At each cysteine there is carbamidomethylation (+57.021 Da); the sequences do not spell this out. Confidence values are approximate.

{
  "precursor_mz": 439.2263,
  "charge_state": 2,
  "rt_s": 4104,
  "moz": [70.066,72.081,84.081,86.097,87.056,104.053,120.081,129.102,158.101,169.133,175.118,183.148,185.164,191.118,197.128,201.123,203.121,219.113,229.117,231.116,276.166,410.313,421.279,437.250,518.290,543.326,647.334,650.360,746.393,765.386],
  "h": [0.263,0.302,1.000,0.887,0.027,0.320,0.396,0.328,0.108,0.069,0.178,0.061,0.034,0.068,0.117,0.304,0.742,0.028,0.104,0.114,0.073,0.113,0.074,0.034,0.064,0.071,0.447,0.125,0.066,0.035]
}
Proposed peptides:
  MVELETR (0.99)
PTMs: none
Formula: C36H64N10O13S
Calculated monoisotopic mass: 876.4375 Da
Backbone bonds with an ion: 5 of 6
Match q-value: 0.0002
Protein: Protein SlyX homolog (slyX, Q88NJ9)
Measured neutral mass: 876.438 Da
Stretches of unproven order: L4-E5
Fragment assignments: y1 at 175.118, y2 at 276.166, y4 at 518.290, y5 at 647.334, y6 at 746.393, b2 at 231.116, a2 at 203.121, int(VE-CO) at 201.123, int(VE) at 229.117, V immonium at 72.081, L/I immonium at 86.097, M immonium at 104.053

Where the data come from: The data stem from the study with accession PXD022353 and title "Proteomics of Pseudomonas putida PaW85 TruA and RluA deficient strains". Sample organism: Pseudomonas putida KT2440. Experimental condition: strain: PaW85 (KT2440 isogenic); material: whole cells; genotype: rluA deletion; medium: M9 glucose + casamino acids; time: mid-log phase. Digestion of the proteins employed trypsin. Instrument of acquisition: LTQ Orbitrap XL.